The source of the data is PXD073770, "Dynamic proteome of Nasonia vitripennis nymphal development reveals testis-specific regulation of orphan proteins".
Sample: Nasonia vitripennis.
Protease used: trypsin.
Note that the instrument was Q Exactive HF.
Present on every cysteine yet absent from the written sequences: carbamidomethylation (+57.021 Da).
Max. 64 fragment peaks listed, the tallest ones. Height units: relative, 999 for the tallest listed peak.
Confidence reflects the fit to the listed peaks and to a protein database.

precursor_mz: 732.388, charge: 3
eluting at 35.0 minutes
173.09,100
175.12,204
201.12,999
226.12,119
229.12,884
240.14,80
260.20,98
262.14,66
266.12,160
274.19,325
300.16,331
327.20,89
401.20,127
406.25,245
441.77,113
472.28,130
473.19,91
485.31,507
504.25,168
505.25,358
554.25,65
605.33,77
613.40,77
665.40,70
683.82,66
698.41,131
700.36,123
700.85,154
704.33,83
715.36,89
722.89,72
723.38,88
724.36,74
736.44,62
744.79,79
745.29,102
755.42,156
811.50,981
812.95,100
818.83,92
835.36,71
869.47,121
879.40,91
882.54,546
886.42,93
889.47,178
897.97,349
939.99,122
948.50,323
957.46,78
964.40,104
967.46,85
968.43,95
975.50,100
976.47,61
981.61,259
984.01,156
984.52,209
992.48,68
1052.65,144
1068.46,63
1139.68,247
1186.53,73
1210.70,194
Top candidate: DLATGNNNGQASAVAPTKPQIK, probability 99%
Mods: none; Molecular formula: C92H155N29O33; Share of listed intensity explained: 68%; Bonds covered: 15 of 21; From protein: C3H1-type domain-containing protein (100115800, A0A7M7ITN3); Protein's organism: Nasonia vitripennis
Annotation:
260.20,y2 +IK
485.31,y4 +PQ
613.40,y5 +K
811.50,y7 +PT
406.25,y7^2
882.54,y8 +A
441.77,y8^2
981.61,y9 +V
1052.65,y10 +A
1139.68,y11 +S
1210.70,y12 +A
698.41,y14^2 +GQ
755.42,y15^2 +N
869.47,y17^2 +NN
897.97,y18^2 +G
948.50,y19^2 +T
984.01,y20^2 +A
229.12,b2 +DL
300.16,b3 +A
401.20,b4 +T
889.47,y18-NH3^2
939.99,y19-NH3^2
975.50,y20-NH3^2
554.25,b6-H2O
201.12,a2
173.09,AT internal
226.12,PQ internal
327.20,PTK internal
665.40,PTKPQI internal
984.52,y20^2 13C